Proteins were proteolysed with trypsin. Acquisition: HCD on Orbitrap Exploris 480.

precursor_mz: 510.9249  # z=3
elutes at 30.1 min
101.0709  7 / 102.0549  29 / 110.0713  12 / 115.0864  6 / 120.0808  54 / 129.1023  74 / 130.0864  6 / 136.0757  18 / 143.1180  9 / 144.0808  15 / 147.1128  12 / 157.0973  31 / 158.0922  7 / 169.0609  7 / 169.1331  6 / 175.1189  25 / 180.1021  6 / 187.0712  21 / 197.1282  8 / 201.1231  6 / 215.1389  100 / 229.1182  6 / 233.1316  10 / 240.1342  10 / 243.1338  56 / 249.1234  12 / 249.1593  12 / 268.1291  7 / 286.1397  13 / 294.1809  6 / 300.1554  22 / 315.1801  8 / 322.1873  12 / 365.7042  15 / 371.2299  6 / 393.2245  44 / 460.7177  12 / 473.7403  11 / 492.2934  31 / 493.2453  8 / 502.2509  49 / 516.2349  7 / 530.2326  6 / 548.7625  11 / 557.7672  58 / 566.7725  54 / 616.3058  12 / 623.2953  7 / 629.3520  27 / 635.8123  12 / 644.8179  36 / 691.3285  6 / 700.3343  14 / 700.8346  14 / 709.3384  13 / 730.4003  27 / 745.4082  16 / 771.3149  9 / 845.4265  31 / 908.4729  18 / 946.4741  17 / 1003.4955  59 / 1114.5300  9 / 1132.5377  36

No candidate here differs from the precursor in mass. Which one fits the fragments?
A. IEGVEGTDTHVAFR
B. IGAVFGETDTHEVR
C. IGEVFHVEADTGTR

IEGVEGTDTHVAFR, candidate A. Matched b and y fragment ions: 20 for A, 2 for B and 7 for C.

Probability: 0.99
Fragment assignments: immonium E at 102.0549; immonium H at 110.0713; immonium F at 120.0808; internal GV-CO at 129.1023; internal GV at 157.0973; y1-NH3 at 158.0922; internal EG-H2O at 169.0609; y1 at 175.1189; internal EG at 187.0712; internal VE-CO at 201.1231; a2 at 215.1389; internal VE at 229.1182; b2 at 243.1338; internal EGV-H2O at 268.1291; internal EGV at 286.1397; b3 at 300.1554; y5^2+ at 315.1801; y2 at 322.1873; y6^2+ at 365.7042; y3 at 393.2245; y8^2+ at 473.7403; y4 at 492.2934; y9-H2O^2+ at 493.2453; y9^2+ at 502.2509; y10-H2O^2+ at 557.7672; y10^2+ at 566.7725; y11^2+ at 616.3058; y5 at 629.3520; y12-H2O^2+ at 635.8123; y12^2+ at 644.8179; y13-H2O^2+ at 700.3343; y13-H2O^2+ isotope at 700.8346; y13^2+ at 709.3384; y6 at 730.4003; y7 at 845.4265; y8 at 946.4741; y9 at 1003.4955; y10-H2O at 1114.5300; y10 at 1132.5377